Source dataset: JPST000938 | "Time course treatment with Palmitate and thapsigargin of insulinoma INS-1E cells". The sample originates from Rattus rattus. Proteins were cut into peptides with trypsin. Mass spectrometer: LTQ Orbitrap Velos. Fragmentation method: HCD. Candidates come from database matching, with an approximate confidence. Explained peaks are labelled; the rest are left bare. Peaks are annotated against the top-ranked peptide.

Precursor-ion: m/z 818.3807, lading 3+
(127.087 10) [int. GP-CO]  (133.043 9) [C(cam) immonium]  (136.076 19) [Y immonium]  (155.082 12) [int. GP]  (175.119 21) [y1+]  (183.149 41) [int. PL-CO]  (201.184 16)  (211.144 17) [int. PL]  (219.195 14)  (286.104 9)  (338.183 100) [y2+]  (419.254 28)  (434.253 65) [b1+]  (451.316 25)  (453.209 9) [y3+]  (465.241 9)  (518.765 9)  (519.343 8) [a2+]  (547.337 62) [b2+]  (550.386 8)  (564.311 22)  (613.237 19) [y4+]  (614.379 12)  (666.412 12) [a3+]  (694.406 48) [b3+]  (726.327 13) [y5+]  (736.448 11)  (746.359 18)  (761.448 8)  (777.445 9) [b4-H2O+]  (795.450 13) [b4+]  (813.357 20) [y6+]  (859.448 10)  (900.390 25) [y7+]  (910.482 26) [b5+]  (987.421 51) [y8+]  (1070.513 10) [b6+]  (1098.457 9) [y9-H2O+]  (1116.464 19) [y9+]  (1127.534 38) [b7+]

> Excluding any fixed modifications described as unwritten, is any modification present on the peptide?
Yes. To be listed: an iTRAQ 8-plex tag on the N-terminus, carbamidomethylation on C6 and carbamidomethylation on C15.

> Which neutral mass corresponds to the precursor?
(m/z − 1.00728) × 3 = 2452.120 Da.

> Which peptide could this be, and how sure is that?
[iTRAQ8plex]-ELFTDC[Carbamidomethyl]GPLESSSLC[Carbamidomethyl]DYR (prob. 0.99)

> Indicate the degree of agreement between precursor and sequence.
Error +0.4 ppm vs. calculated m/z 818.3804.

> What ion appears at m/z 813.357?
The peak at m/z 813.357 is y6+: the last 6 residues (SLCDYR), charge 1+.

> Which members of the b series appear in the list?
b1, b2, b3, b4, b5, b6 and b7.

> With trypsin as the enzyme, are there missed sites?
Missed cleavages: none.